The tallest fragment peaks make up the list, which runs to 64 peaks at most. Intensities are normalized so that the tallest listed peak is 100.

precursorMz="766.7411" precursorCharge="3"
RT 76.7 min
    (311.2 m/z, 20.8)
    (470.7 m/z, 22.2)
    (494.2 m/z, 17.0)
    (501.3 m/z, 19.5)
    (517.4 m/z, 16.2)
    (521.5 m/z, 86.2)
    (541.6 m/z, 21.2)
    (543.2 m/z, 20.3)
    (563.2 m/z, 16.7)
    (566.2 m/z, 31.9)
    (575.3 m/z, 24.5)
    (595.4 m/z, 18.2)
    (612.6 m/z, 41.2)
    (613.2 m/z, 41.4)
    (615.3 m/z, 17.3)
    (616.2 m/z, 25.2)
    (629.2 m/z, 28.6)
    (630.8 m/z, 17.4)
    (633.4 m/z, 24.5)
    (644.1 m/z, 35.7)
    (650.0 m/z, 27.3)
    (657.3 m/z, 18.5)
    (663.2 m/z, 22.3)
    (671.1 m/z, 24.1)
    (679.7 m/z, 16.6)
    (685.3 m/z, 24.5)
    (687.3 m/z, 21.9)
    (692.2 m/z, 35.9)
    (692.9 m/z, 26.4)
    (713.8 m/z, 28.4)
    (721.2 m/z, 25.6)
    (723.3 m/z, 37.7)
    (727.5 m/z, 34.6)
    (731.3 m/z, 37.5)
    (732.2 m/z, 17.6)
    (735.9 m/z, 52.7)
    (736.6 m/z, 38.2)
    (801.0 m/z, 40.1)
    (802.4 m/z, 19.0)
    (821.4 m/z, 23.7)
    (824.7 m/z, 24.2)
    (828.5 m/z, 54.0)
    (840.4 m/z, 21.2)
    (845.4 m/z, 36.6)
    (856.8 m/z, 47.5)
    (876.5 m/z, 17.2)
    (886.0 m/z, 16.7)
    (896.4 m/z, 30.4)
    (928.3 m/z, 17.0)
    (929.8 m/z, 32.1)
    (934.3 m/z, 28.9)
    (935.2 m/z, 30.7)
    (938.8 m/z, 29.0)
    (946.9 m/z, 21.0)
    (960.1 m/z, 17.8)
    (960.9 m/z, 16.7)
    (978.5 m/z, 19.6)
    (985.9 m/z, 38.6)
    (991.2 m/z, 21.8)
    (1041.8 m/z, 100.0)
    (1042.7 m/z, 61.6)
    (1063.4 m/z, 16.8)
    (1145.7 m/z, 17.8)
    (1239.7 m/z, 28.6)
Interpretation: [+42.0106]-SSLTGVAVATNTLPVENWGALR, probability 90%
Modified residues: acetylation on the N-terminus
Precursor error: -0.0 ppm
Matched intensity: 25%
Bond coverage: 6 of 21
Order taken from the database: S1-V6, V8-A9, N11-L13, P14-V15, E16-R22
Peak annotations: 521.5: y9++; 727.5: b15++; 735.9: y13++; 821.4: y15++; 828.5: b9+; 845.4: y7+; 856.8: y16++; 929.8: b10+; 1041.8: y9+ or y20++

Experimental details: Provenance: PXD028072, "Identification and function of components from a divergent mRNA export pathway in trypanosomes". Sample organism: Trypanosoma cruzi Dm28c. Experimental condition: strain: Dm28c; genotype: wild type. Proteins were digested with trypsin. Spectra from LTQ Orbitrap XL ETD. Fragments were measured at unit resolution, so match them within 0.5 m/z.